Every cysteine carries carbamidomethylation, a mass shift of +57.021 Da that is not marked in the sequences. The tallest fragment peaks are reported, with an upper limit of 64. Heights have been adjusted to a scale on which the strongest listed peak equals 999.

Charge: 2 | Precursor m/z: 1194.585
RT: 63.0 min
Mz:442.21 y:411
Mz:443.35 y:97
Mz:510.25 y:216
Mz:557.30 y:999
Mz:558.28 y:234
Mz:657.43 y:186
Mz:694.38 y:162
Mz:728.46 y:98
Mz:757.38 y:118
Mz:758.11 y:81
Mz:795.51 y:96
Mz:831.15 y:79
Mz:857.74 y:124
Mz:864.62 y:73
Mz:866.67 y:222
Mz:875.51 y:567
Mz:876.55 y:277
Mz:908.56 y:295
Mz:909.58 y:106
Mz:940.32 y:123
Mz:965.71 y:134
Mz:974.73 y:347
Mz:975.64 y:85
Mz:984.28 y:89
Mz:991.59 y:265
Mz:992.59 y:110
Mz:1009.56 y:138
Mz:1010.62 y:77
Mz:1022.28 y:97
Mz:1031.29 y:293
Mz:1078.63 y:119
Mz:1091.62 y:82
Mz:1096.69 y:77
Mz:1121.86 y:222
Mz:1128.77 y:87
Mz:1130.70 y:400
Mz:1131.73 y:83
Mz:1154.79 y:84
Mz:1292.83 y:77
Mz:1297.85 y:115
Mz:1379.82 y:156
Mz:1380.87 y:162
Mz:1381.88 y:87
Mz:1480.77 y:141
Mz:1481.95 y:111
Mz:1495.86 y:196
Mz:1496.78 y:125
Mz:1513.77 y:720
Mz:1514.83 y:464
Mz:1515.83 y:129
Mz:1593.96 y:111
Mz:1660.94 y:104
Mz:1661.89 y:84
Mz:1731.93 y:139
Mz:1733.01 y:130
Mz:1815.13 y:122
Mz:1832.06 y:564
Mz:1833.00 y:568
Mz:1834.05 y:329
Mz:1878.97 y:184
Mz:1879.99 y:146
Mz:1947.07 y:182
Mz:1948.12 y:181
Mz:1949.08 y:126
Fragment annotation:
- 510.25: y4
- 657.43: y5
- 728.46: y6
- 875.51: y7
- 1091.62: y9
- 1292.83: y11
- 1379.82: y12
- 1480.77: y13
- 1593.96: y14
- 1832.06: y16
- 1947.07: y17
- 442.21: b4
- 557.30: b5
- 694.38: b6
- 795.51: b7
- 908.56: b8
- 1009.56: b9
- 1096.69: b10
- 1513.77: b14
- 757.38: b14^2
- 1660.94: b15
- 831.15: b15^2
- 1731.93: b16
- 866.67: b16^2
- 1878.97: b17
- 991.59: b9-18
- 1078.63: b10-18
- 443.35: b4+i
- 558.28: b5+i
- 876.55: y7+i
- 909.58: b8+i
- 1010.62: b9+i
- 1481.95: y13+i
- 1514.83: b14+i
- 1661.89: b15+i
- 1733.01: b16+i
- 1833.00: y16+i
- 1879.99: b17+i
- 1948.12: y17+i
Peptide call: ARVDDHTLTSSNTDFAFSLYK
Reliability: high, 90%
Elemental formula: C105H158N28O36
Monoisotopic mass: 2387.1394 Da
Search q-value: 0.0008
Source protein: Serpin domain-containing protein (JEQ12_008022, A0A835ZPL0)
Protein's organism: Ovis aries

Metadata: Taxon: Ovis aries. Conditions of this sample: strain: Ile-de-France; material: granulosa cells from preovulatory follicles; fraction: gel band 2. Proteolysis was carried out with trypsin. Instrument = LTQ Orbitrap Velos. Fragments were measured at unit resolution, so match them within 0.5 m/z.